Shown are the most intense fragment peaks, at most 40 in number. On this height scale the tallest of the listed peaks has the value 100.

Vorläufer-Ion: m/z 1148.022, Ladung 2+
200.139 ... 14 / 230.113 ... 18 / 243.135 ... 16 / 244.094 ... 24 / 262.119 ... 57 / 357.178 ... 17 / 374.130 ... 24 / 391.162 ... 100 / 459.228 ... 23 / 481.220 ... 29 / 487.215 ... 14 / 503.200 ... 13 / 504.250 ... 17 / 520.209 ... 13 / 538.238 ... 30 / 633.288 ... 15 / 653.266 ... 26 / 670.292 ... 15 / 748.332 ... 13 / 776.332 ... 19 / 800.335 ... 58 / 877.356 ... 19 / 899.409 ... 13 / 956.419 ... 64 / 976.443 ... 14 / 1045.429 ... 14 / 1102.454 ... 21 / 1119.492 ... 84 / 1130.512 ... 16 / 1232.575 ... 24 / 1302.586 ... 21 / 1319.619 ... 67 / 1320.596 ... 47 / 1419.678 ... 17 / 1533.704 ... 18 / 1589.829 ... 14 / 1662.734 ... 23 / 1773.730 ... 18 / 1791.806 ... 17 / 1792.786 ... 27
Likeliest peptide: FNEIEEDVSIYGVFDGHGGPN
Match confidence: 99%
Modified residues: none
Molecular formula: C102H143N25O36
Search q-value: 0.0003
Order not shown by the fragments: F1-N2, H17-G19, P20-N21
Fragment ions:
y2: 230.113
int. EI: 243.135
int. NE: 244.094
b2: 262.119
int. NEI: 357.178
b3-17: 374.130
b3: 391.162
y5: 481.220
b4-17: 487.215
b4: 504.250
y6: 538.238
b5: 633.288
y7: 653.266
y8: 800.335
b7: 877.356
y9: 899.409
y10: 956.419
b8: 976.443
b9-18: 1045.429
y11-17: 1102.454
y11: 1119.492
y12: 1232.575
y13-17: 1302.586
y13: 1319.619
y15: 1533.704
y16: 1662.734
y17: 1791.806

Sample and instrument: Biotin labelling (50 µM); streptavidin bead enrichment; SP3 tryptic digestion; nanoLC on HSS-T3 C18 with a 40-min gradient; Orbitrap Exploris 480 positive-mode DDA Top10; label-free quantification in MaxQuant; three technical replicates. Sample details: organism: Plasmodium falciparum; strain: NF54; extract: streptavidin pull-down of biotinylated proteins; method: nanoLC-MS/MS Orbitrap Exploris 480 DDA positive mode. The enzyme used for digestion was trypsin. Ions fragmented via HCD.